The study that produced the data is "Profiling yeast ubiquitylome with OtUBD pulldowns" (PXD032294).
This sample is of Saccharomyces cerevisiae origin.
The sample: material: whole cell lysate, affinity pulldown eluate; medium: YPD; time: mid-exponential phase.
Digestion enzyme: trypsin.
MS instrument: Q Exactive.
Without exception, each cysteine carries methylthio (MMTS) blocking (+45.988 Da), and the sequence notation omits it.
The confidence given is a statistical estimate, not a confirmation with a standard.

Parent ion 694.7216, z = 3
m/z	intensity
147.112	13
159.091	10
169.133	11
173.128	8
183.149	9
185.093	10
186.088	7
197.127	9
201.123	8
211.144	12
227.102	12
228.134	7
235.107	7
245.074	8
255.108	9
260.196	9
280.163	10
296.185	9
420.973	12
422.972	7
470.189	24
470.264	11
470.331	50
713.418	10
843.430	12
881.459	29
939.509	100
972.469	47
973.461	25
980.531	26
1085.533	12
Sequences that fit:
1) ANSLAYLPSILPEQDPLLK 0.90
Mods: none
Formula: C96H156N22O29
Calculated monoisotopic mass: 2081.1409 Da
Error: +1.0 ppm
Share of listed intensity explained: 44%
Organism: Saccharomyces cerevisiae
Neutral mass: 2081.143 Da
Residues the ladder does not order: A1-N2, S3-L11, P12-E13, Q14-D15, P16-L17
What each peak is: 147.11 y1, 186.09 b2, 255.11 b3-H2O, 260.20 y2, 470.19 int(PEQD), 470.26 y8++, 470.33 y4, 713.42 y6, 939.51 y8